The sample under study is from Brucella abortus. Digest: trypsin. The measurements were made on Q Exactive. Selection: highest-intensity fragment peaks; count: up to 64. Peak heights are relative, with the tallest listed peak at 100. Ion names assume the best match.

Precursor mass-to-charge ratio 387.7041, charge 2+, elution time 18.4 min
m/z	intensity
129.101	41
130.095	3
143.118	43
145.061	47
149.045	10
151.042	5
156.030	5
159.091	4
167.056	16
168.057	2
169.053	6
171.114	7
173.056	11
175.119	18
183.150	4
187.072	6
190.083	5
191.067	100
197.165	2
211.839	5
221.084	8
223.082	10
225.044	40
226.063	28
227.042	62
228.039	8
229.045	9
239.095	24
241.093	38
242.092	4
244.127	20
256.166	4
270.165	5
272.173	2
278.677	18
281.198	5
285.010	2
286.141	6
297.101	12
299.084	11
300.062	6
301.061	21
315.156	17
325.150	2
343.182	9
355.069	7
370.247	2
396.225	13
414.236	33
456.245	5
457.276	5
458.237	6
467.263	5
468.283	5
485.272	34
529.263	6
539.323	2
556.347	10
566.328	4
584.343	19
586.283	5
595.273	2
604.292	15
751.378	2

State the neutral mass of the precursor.
Neutral mass = 2 × (m/z − 1.00728) = 773.394 Da.

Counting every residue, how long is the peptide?
Its length is 8 residues.

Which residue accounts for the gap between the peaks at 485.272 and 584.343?
A difference of 99.071 is observed; it matches valine (V), residue mass 99.068.

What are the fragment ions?
y2 191.067
a2 143.118
b5 485.272
b4 414.236
b6 584.343
y6 604.292
b4-H2O 396.225
y2-H2O 173.056
a6 556.347
b2 171.114
internal DAV 286.141
y6-H2O 586.283
a5 457.276
b5-H2O 467.263
b3-H2O 281.198
b6-H2O 566.328

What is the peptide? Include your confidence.
GLKDAVN[Deamidated]G 0.95

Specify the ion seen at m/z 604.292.
It is y6 at m/z 604.292: the last 6 residues (KDAVNG), charge 1+.

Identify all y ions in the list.
y2 and y6.

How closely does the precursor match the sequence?
The calculated m/z comes out at 387.7032, for an error of +2.2 ppm.

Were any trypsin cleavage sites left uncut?
Yes, 1: after K3.